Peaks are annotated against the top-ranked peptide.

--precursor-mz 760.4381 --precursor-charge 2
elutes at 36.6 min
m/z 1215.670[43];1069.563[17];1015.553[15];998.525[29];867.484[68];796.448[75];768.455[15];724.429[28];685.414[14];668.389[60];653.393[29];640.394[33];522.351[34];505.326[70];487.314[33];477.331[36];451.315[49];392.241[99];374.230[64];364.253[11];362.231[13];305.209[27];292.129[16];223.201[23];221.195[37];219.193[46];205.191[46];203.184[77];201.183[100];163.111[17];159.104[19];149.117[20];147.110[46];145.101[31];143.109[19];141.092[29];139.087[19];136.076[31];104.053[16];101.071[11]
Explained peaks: y1 451.315; y2 522.351; y3 653.393; y4 724.429; y6 1015.553; b1 392.241; b2 505.326; b3 668.389; b4 796.448; b5 867.484; b6 998.525; b7 1069.563; b2-H2O 487.314; a1 364.253; a2 477.331; a3 640.394; a4 768.455; YQ internal 292.129; Imm-Q 101.071; Imm-M 104.053; Imm-Y 136.076; tag ion 305.209
Top candidate: (itraq8)-SLYQAMAK(itraq8)
Conf.: 99%
Mods: an iTRAQ 8-plex tag on the N-terminus and an iTRAQ 8-plex tag on K8
Molecular formula: C54[13C]14H114N16[15N]2O18S
Theoretical neutral mass: 1518.8690 Da
Matched intensity: 55%
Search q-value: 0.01
Measured neutral mass: 1518.862 Da
Termini: one end was not made by the enzyme
Residues the ladder does not order: none

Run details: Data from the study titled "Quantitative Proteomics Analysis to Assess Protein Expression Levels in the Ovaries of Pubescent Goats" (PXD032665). Derived from Capra hircus. Conditions of this sample: strain: Anhui white goat; material: ovary; itraq mix: prepubertal and pubertal ovaries. Proteins were cut into peptides with trypsin. Spectra from Q Exactive HF.